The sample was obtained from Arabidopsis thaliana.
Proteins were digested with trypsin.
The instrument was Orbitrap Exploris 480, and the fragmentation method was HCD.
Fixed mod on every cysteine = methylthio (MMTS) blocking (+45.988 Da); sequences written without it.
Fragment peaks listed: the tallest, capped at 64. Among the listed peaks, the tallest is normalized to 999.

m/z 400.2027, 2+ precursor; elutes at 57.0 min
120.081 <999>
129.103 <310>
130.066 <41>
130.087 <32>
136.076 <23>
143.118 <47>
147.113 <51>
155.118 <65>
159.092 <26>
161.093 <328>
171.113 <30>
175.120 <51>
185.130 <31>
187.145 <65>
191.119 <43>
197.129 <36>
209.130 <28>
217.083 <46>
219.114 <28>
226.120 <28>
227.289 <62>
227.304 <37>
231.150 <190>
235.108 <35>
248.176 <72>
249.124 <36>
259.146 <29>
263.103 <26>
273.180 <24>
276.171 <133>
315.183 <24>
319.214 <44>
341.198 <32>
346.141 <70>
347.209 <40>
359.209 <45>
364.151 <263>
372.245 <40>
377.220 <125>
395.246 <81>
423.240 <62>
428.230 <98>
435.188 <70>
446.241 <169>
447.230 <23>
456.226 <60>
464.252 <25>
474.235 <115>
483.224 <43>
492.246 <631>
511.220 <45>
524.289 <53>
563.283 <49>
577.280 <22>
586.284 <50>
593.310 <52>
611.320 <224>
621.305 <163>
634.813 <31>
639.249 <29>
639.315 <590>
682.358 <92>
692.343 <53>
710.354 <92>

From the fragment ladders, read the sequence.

Neutral mass 798.391 Da (precursor m/z 400.2027, 2+).

b ladder (N-terminus first), start = proton (1.007):
b2 276.171: +275.164 = possibly F + K (order not shown)
b3 377.220: +101.049 = T
b4 492.246: +115.026 = D
b5 639.315: +147.069 = F
b6 710.354: +71.039 = A
Step from the final b ion to the whole peptide (MH+ - H2O): 71.03 = A

Sequence with mass gaps: [gap 275.164]TDFAA.

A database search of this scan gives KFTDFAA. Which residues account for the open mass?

The gap of 275.164 is KF, calculated 275.163.
Calculated mass 798.391 Da; observed 798.391 Da.

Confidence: fairly confident
Labelled peaks:
ion	m/z
imm. F	120.081
y_2	161.093
int(FA-CO)	191.119
int(TD)	217.083
int(FA)	219.114
int(DF-CO)	235.108
a_2	248.176
int(FT)	249.124
b_2-NH3	259.146
int(DF)	263.103
b_2	276.171
int(FTD-H2O)	346.141
b_3-H2O	359.209
int(FTD)	364.151
b_3	377.220
int(TDFA)	435.188
a_4	464.252
b_4-H2O	474.235
b_4	492.246
int(FTDF)	511.220
a_5	611.320
b_5-H2O	621.305
b_5	639.315
a_6	682.358
b_6-H2O	692.343
b_6	710.354